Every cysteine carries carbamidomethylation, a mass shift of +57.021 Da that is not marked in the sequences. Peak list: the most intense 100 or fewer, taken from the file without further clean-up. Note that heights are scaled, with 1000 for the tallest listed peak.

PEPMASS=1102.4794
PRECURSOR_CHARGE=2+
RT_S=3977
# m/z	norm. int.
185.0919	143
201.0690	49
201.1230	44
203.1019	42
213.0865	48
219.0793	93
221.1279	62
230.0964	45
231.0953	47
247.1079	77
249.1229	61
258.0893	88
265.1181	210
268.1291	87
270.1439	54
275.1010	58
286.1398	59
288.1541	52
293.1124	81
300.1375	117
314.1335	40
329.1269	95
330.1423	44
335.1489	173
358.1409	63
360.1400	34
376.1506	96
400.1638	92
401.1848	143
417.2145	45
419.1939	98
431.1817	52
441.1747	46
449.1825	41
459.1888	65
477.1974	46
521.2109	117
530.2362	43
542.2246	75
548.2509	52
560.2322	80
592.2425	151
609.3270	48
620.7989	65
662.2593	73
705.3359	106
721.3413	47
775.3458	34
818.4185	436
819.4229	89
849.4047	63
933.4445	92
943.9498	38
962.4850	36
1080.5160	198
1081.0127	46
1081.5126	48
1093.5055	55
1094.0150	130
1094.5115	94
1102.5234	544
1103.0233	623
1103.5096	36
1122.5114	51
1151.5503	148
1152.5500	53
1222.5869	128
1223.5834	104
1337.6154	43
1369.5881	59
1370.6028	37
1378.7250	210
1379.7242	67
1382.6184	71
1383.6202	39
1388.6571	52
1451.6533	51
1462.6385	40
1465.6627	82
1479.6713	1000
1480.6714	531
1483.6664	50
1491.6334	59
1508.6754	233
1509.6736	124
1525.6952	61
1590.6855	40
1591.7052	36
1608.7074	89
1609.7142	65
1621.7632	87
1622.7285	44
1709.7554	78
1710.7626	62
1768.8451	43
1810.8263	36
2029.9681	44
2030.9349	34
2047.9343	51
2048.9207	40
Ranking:
#1 EYTTTEPCAAFDLLAGECR | 90%
Share of listed intensity explained: 48%
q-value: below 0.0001
Protein: Soluble NSF attachment protein, SNAP family protein (LMXM_02_0310, E9AJJ4)
Protein positions: 640-658
Measured neutral mass: 2202.944 Da
Ions assigned: 185.0919 (internal TT-H2O), 203.1019 (internal TT), 213.0865 (internal TE-H2O), 230.0964 (internal PC-CO), 231.0953 (internal TE), 258.0893 (internal PC), 265.1181 (a2+), 275.1010 (b2-H2O+), 293.1124 (b2+), 329.1269 (internal PCA), 335.1489 (y2+), 376.1506 (b3-H2O+), 400.1638 (internal PCAA), 477.1974 (b4-H2O+), 521.2109 (y4+), 662.2593 (internal PCAAFD), 705.3359 (y6+), 818.4185 (y7+), 819.4229 (y7+ M+1), 933.4445 (y8+), 1080.5160 (y9+), 1081.5126 (y9+ M+1), 1151.5503 (y10+), 1152.5500 (y10+ M+1), 1222.5869 (y11+), 1223.5834 (y11+ M+1), 1382.6184 (y12+), 1383.6202 (y12+ M+1), 1462.6385 (y13-NH3+), 1479.6713 (y13+), 1480.6714 (y13+ M+1), 1608.7074 (y14+), 1609.7142 (y14+ M+1), 1709.7554 (y15+), 1710.7626 (y15+ M+1)

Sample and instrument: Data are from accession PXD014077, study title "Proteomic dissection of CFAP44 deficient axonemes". Derived from Leishmania mexicana MHOM/GT/2001/U1103. The sample: strain: MHOM/GT/2001/U1103 Cas9 T7; material: flagellar skeletons (axonemes) of promastigotes; genotype: parental (Cas9 T7); extract: detergent- and salt-insoluble flagellar skeleton fraction. Proteolysis: trypsin. Fragmentation was carried out by HCD, with Q Exactive as the instrument.